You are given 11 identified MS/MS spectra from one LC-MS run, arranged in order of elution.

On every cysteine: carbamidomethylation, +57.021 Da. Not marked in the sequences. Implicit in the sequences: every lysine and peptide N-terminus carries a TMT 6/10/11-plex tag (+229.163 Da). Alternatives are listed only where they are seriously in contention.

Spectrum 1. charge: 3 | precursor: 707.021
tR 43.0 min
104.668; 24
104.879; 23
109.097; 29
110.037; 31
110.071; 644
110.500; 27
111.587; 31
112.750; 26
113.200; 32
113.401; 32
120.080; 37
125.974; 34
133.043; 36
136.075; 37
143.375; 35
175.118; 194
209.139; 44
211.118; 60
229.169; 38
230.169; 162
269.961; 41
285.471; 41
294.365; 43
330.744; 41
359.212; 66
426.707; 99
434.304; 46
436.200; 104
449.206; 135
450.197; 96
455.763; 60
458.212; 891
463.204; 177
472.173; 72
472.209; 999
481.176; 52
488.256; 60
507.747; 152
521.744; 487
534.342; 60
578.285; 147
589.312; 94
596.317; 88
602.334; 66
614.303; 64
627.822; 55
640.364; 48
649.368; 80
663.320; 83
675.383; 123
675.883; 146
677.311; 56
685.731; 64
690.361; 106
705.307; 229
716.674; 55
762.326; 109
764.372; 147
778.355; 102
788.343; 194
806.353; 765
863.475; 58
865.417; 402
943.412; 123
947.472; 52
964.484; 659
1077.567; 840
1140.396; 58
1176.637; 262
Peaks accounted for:
175.118: y1
663.320: y6
764.372: y7
865.417: y8
964.484: y9
1077.567: y10
1176.637: y11
359.212: b1
488.256: b2
705.307: b4
806.353: b5
943.412: b6
472.209: b6++
521.744: b7++
578.285: b8++
627.822: b9++
788.343: b5-H2O
463.204: b6-H2O++
677.311: a4
778.355: a5
110.071: immonium H
133.043: immonium C(cam)
230.169: whole tag
Match: EEGCTHVIVTTACGSLR
Probability: 99%
Mods: only the fixed ones
Measured neutral mass: 2118.041 Da
Residues whose order the peaks leave open: G3-C4, A12-L16

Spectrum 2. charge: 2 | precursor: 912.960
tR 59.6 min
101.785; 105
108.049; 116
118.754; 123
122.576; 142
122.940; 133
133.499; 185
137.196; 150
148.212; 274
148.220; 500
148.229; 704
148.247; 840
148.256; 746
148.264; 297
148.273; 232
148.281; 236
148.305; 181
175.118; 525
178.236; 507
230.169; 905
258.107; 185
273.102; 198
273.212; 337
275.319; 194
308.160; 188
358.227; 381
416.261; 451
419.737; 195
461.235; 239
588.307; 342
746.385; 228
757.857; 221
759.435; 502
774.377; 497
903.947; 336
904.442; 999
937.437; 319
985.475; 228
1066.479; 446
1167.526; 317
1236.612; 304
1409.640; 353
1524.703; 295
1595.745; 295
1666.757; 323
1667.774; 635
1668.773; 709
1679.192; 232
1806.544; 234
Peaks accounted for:
175.118: y1
416.261: y3
759.435: y6
1236.612: y10
1524.703: y12
461.235: b2
774.377: b5
937.437: b6
1066.479: b7
1167.526: b8
1409.640: b10
273.212: a1
903.947: p-H2O++
904.442: p-NH3++
230.169: whole tag
Match: ACQGQYETIEQLR
Probability: 99%
Mods: only the fixed ones
Measured neutral mass: 1823.905 Da
Residues whose order the peaks leave open: G4-Q5, I9-E10, Q11-L12

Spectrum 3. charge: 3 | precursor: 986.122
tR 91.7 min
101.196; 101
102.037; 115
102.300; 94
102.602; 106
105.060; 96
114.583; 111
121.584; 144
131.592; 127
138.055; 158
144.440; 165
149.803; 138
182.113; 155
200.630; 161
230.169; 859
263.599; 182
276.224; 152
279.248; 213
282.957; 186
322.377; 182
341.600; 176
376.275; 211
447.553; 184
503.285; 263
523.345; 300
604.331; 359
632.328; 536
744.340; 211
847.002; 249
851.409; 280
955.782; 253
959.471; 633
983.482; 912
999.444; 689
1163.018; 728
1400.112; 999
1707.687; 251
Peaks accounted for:
376.275: y1
523.345: y2
983.482: y6
999.444: y14++
1163.018: y17++
503.285: b2
632.328: b3
959.471: b6
744.340: b10++
604.331: a3
230.169: whole tag
Match: LCEPTEPCRDLEEDCGNEFK
Probability: 90%
Mods: only the fixed ones
Measured neutral mass: 2955.344 Da
Residues whose order the peaks leave open: L1-C2, P4-E6, P7-D10, L11-D14, C15-E18

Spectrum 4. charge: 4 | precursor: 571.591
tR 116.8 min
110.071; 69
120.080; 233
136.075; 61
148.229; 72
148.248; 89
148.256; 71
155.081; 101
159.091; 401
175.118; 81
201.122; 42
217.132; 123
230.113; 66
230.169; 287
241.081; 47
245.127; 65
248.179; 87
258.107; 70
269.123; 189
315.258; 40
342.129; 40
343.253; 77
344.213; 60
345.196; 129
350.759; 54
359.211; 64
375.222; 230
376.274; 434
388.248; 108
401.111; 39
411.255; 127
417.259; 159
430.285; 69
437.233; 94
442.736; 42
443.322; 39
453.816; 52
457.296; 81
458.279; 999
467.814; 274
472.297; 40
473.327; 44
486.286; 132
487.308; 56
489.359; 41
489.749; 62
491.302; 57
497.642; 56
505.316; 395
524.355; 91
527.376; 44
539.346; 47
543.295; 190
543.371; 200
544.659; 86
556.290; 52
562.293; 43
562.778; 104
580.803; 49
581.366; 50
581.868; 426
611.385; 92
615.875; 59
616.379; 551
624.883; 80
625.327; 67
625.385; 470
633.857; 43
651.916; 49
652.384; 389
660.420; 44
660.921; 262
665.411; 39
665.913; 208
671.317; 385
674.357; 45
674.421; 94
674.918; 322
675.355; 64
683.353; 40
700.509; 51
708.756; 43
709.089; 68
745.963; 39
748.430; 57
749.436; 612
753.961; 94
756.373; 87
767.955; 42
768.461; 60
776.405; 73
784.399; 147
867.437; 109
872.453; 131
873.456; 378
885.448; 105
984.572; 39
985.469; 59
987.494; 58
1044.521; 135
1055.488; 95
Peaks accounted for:
376.274: y1
505.316: y2
652.384: y3
749.436: y4
375.222: y4++
343.253: b1
700.509: b2
350.759: b2++
467.814: b4++
524.355: b5++
581.868: b6++
388.248: b6+++
625.385: b7++
417.259: b7+++
674.918: b8++
767.955: b9++
544.659: b10+++
487.308: y2-H2O
616.379: b7-H2O++
665.913: b8-H2O++
315.258: a1
217.132: int. PF-CO
245.127: int. PF
110.071: immonium H
120.080: immonium F
159.091: immonium W
230.169: whole tag
768.461: b9++ isotope
Match: IKPHIDSVWPFEK
Probability: 99%
Mods: only the fixed ones
Measured neutral mass: 2282.335 Da
Residues whose order the peaks leave open: P3-H4

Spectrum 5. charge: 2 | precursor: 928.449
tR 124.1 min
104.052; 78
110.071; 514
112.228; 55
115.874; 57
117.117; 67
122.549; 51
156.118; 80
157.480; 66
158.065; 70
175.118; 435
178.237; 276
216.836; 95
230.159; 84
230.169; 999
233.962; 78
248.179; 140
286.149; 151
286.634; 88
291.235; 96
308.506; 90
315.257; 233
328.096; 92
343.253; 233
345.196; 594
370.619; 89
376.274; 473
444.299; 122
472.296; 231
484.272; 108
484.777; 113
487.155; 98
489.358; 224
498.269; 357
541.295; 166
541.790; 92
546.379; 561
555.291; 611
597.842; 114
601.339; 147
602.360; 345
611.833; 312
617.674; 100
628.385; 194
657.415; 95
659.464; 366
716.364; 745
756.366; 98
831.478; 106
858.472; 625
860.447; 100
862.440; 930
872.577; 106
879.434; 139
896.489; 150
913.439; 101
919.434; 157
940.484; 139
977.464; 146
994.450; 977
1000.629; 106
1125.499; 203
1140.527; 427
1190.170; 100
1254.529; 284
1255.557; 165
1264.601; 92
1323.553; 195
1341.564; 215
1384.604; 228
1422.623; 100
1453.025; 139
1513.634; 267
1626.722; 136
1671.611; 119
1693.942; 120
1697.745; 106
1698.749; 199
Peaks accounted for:
175.118: y1
602.360: y5
862.440: y7
977.464: y8
1140.527: y9
1255.557: y10
1384.604: y11
1513.634: y12
343.253: b1
472.296: b2
601.339: b3
716.364: b4
879.434: b5
994.450: b6
1125.499: b7
1254.529: b8
1341.564: b9
286.149: y2-NH3
1323.553: b9-H2O
1422.623: b10-H2O
315.257: a1
444.299: a2
919.434: p-H2O++
104.052: immonium M
230.169: whole tag
Match: LEEDYDMESVLQR
Probability: 99%
Mods: only the fixed ones
Measured neutral mass: 1854.883 Da
Residues whose order the peaks leave open: V10-Q12

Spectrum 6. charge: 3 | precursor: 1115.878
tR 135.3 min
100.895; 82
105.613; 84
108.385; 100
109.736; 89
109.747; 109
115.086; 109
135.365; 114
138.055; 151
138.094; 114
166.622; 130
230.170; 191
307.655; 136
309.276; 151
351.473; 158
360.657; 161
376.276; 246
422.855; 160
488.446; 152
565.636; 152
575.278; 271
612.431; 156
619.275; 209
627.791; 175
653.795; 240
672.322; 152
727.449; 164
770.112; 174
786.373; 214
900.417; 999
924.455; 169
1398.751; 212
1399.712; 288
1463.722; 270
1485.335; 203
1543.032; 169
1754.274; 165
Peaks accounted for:
376.276: y1
1463.722: y11
924.455: y22+++
575.278: b3
786.373: b5
900.417: b6
230.170: whole tag
Match: ACNPNNPQECLLLEPGLDDIM(ox)ENSK
Probability: 90%
Mods: oxidation on M21
Measured neutral mass: 3344.612 Da
Residues whose order the peaks leave open: A1-N3, P4-N5, P7-E14, P15-S24

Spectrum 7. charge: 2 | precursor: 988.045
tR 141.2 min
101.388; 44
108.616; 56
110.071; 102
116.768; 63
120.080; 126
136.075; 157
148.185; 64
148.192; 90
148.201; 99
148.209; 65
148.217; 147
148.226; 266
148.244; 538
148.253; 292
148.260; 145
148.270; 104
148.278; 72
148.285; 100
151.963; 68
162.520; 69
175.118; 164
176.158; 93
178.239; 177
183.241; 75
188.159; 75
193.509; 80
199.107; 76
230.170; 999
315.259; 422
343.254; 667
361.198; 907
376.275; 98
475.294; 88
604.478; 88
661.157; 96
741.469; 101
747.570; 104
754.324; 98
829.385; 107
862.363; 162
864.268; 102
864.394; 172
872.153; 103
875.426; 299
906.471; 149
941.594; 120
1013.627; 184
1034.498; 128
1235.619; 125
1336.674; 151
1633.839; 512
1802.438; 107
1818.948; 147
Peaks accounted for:
175.118: y1
361.198: y2
864.394: y7
1034.498: y9
343.254: b1
741.469: b5
315.259: a1
136.075: immonium Y
230.170: whole tag
Match: LPTVTTVAVPAGYDWR
Probability: 90%
Mods: only the fixed ones
Measured neutral mass: 1974.075 Da
Residues whose order the peaks leave open: P2-T5, T6-V7, A8-V9, P10-D14

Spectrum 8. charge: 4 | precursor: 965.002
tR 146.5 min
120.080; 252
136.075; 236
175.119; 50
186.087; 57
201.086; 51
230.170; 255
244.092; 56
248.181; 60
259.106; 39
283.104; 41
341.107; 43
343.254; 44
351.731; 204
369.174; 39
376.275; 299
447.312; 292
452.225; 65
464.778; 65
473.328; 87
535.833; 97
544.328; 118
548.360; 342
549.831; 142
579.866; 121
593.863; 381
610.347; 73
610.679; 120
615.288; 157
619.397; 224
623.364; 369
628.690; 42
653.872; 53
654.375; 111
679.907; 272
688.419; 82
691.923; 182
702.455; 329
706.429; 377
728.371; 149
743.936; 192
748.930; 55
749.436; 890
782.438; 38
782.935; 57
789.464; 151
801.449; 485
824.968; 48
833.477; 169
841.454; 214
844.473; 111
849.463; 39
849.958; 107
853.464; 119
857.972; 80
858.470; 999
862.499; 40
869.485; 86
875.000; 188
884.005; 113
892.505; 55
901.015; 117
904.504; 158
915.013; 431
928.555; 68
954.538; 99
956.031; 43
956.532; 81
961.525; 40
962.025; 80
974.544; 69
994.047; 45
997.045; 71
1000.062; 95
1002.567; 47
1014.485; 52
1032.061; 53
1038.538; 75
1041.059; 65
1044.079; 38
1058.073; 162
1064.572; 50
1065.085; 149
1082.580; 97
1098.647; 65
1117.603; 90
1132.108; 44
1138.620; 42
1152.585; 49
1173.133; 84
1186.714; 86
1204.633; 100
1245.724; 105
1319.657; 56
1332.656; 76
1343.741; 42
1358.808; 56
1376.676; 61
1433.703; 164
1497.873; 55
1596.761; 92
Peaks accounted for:
376.275: y1
447.312: y2
548.360: y3
619.397: y4
706.429: y5
853.464: y6
1038.538: y8
1152.585: y9
702.455: b2
351.731: b2++
928.555: b4
464.778: b4++
1098.647: b6
549.831: b6++
1245.724: b7
623.364: b7++
1358.808: b8
679.907: b8++
743.936: b9++
801.449: b10++
858.470: b11++
915.013: b12++
1000.062: b14++
688.419: y5-H2O
789.464: y6-CH4SO
974.544: y8-CH4SO
1332.656: y11-CH4SO
849.463: b11-H2O++
849.958: b11-NH3++
956.031: b13-NH3++
1173.133: b17-NH3++
186.087: int. GQ
201.086: int. AE
244.092: int. QD
120.080: immonium F
230.170: whole tag
956.532: b13-NH3++ isotope
Match: KDPEGLFLQDNIVAEFSVDENGQM(ox)SATAK
Probability: 99%
Mods: oxidation on M24
Measured neutral mass: 3855.979 Da
Residues whose order the peaks leave open: K1-D2, P3-E4, G5-L6, V13-A14, E15-E20, G22-Q23

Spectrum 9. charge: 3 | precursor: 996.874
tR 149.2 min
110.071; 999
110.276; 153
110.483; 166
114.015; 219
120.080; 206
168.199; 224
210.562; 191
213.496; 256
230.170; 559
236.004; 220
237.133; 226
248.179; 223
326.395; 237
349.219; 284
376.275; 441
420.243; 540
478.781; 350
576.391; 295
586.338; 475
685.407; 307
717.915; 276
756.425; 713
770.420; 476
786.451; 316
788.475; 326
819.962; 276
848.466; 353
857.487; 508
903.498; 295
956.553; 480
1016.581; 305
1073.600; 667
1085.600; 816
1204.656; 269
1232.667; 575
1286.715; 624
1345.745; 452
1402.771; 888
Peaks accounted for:
376.275: y1
576.391: y3
586.338: b4
685.407: b5
786.451: b6
857.487: b7
956.553: b8
1085.600: b9
1232.667: b10
1345.745: b11
1402.771: b12
770.420: b13++
819.962: b14++
848.466: b15++
903.498: y6-CH4SO
1016.581: y7-CH4SO
1073.600: y8-CH4SO
1286.715: y11-CH4SO
237.133: int. HV
110.071: immonium H
120.080: immonium F
230.170: whole tag
Match: LGADVTAVEFLGHVGGVGIDM(ox)EISK
Probability: 99%
Mods: oxidation on M21
Measured neutral mass: 2987.600 Da
Residues whose order the peaks leave open: L1-D4, G16-E22, I23-S24

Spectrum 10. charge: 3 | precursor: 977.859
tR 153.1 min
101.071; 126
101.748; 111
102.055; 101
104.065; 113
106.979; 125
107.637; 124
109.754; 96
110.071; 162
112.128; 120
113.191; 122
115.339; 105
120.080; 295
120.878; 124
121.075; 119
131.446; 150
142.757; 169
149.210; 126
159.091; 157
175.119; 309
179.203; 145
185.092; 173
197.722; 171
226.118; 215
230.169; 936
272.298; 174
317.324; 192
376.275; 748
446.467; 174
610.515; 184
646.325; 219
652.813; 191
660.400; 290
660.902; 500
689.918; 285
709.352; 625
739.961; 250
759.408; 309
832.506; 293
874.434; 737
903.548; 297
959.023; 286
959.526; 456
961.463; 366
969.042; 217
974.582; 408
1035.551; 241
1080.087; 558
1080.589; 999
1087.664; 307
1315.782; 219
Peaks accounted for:
376.275: y1
832.506: y5
903.548: y6
974.582: y7
1087.664: y8
1315.782: y10
646.325: b4
759.408: b5
874.434: b6
961.463: b7
101.071: immonium Q
102.055: immonium E
230.169: whole tag
Match: SEEALDSSQQLQADILAATQNLK
Probability: 90%
Mods: only the fixed ones
Measured neutral mass: 2930.555 Da
Residues whose order the peaks leave open: S1-A4, S8-A13, D14-I15, T19-L22

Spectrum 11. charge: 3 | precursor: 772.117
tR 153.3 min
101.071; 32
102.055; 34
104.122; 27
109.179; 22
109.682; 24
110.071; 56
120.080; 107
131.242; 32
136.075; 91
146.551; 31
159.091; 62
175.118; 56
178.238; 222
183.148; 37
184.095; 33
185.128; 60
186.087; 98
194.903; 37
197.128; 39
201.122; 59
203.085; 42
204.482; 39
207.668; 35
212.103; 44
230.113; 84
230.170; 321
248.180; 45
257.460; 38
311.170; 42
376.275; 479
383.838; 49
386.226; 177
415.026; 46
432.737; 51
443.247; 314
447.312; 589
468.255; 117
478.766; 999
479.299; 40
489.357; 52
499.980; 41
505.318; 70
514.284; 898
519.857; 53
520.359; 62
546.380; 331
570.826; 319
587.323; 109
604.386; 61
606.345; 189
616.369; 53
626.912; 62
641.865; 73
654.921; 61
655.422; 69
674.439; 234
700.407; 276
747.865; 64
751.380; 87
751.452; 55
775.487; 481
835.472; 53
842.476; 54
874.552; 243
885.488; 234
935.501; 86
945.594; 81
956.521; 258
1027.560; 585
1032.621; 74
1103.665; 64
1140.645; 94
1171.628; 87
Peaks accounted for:
376.275: y1
447.312: y2
546.380: y3
674.439: y4
775.487: y5
874.552: y6
945.594: y7
1032.621: y8
1103.665: y9
587.323: b3
700.407: b4
885.488: b6
956.521: b7
1027.560: b8
1140.645: b9
185.128: int. IA
186.087: int. AN
201.122: int. VT
212.103: int. TQ-H2O
230.113: int. TQ
101.071: immonium Q
102.055: immonium E
230.170: whole tag
Match: LEDIANAALAASAVTQVAK
Probability: 99%
Mods: only the fixed ones
Measured neutral mass: 2313.329 Da
Residues whose order the peaks leave open: L1-D3, A5-N6

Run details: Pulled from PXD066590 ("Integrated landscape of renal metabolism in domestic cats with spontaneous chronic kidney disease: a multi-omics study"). Species sampled: Felis catus. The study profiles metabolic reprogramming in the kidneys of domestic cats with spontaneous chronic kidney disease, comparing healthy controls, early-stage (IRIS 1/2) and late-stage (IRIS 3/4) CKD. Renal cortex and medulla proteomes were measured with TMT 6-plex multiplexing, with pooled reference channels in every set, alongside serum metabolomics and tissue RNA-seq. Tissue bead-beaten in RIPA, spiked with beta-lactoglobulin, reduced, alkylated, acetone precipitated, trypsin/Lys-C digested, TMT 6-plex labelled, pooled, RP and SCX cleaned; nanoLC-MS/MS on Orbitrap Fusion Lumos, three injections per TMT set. Experimental condition: material: kidney cortex. Protease: trypsin. Mass spectrometer: Orbitrap Fusion Lumos.